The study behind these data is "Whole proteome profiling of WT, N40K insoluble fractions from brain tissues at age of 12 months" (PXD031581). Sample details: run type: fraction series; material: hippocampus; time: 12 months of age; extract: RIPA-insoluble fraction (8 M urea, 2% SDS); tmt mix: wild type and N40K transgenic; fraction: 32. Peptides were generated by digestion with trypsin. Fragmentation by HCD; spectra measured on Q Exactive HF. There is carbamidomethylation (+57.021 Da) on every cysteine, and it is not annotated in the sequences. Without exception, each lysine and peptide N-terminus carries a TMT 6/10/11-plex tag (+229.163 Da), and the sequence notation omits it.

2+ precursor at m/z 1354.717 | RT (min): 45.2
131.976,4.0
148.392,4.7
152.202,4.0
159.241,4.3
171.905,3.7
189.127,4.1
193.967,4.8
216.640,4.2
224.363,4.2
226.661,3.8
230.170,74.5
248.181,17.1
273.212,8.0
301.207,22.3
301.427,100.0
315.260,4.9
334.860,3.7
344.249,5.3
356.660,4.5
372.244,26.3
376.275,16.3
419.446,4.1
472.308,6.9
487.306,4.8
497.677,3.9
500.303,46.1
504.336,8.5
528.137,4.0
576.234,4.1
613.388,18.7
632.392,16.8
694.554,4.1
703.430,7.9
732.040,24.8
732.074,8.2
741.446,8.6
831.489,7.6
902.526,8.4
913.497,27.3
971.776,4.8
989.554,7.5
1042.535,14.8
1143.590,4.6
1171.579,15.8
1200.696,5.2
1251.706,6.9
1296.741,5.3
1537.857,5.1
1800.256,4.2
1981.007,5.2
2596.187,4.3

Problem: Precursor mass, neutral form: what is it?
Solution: Take the m/z, subtract 1.00728, multiply what remains by 2, and you get 2707.419 Da.

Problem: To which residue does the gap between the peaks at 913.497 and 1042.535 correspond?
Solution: The interval measures 129.038 and matches glutamate (E), residue mass 129.043.

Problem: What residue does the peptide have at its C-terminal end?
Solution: It is lysine (K).

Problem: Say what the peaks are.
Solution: y1 376.275 | y2 504.336 | y3 632.392 | y4 703.430 | y5 831.489 | y6 902.526 | y7 989.554 | y10 1296.741 | y13 1537.857 | b1 301.207 | b2 372.244 | b3 500.303 | b4 613.388 | b5 741.446 | b7 913.497 | b8 1042.535 | b9 1171.579 | y2-NH3 487.306 | a1 273.212 | a2 344.249 | a3 472.308 | a9 1143.590 | cleaved tag 230.170

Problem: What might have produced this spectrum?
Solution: AAQLQGDEEPSGPPLSAQAQQK (0.99)

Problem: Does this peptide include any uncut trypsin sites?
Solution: No site was missed.